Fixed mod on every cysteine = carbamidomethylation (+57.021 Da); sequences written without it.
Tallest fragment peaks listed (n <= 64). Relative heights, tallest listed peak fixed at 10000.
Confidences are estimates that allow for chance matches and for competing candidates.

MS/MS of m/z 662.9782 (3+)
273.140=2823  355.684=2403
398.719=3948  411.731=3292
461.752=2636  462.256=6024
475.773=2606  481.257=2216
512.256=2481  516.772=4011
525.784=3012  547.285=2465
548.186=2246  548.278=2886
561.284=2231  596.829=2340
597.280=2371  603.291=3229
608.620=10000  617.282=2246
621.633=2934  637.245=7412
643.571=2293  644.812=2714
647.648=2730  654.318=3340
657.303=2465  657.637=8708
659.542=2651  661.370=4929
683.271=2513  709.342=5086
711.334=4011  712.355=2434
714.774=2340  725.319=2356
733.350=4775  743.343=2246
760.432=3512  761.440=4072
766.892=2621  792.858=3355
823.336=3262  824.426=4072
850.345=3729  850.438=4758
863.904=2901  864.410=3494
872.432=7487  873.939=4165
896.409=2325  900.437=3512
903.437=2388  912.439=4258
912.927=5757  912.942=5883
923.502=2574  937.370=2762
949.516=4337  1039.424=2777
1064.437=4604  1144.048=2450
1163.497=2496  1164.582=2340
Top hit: no peptide assigned

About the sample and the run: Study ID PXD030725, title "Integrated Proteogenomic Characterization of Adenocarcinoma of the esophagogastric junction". Species sampled: Homo sapiens. Conditions of this sample: material: esophagogastric junction tissue. For digestion, trypsin was used. Data acquired on autoflex.